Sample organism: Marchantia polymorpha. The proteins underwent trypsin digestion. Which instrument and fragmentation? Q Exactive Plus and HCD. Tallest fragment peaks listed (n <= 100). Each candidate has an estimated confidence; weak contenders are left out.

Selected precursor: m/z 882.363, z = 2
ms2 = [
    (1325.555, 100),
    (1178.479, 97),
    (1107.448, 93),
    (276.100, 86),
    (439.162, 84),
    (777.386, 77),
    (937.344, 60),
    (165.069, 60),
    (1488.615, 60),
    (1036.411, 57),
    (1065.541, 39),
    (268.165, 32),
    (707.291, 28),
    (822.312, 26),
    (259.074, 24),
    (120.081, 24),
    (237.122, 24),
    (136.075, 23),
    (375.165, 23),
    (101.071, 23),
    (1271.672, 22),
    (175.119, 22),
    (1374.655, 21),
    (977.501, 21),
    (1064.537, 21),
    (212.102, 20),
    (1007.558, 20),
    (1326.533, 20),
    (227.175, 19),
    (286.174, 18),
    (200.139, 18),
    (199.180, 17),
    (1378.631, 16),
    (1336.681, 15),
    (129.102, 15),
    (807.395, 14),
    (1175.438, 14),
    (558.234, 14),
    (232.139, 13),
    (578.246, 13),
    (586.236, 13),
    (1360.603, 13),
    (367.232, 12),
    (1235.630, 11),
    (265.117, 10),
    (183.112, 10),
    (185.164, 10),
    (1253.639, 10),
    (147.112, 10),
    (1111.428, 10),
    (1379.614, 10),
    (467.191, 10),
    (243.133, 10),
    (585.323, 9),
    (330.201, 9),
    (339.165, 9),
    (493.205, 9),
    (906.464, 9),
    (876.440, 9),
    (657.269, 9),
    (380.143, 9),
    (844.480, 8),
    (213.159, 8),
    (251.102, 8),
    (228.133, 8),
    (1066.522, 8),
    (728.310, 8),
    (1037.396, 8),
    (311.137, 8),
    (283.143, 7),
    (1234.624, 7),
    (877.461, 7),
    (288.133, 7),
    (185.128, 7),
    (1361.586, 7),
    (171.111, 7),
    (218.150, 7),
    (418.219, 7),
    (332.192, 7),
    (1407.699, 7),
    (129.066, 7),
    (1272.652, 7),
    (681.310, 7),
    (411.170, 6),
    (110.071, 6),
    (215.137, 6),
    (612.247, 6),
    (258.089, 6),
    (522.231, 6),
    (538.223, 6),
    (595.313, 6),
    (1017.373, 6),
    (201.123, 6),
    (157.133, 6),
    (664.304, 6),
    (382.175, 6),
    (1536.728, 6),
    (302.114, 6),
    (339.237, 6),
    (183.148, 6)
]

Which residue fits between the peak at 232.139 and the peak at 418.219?
Subtraction gives 186.080, which matches the residue mass of tryptophan (W) (186.079).

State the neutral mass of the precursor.
Taking the proton mass 1.00728 off the m/z and then multiplying by 2 gives 1762.711 Da.

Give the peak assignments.
y1 (175.119), y2 (232.139), y3 (418.219), y4 (578.246), y5 (707.291), y6 (822.312), y7 (937.344), y8 (1036.411), y9 (1107.448), y10 (1178.479), y11 (1325.555), y12 (1488.615), b2 (276.100), b3 (439.162), b4 (586.236), b5 (657.269), b6 (728.310), b2-CH4SO (212.102), b2-H2O (258.089), b2-NH3 (259.074), b3-CH4SO (375.165), b4-CH4SO (522.231), b6-CH4SO (664.304), a3 (411.170), a4 (558.234), int AV (171.111), int YF-CO (283.143), int YF (311.137), int YFA (382.175), immonium Q (101.071), immonium F (120.081), immonium Y (136.075)

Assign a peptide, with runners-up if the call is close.
M(+15.99)QYFAAVDDEC(+57.02)WGR
Match probability: 0.99
Probable second peptide in the scan: LLEATGISTVPGSGFGQK (2+), giving y1 (147.112), b2 (227.175), y3 (332.192), b6 (585.323), y8 (777.386), y10 (977.501), y11 (1064.537)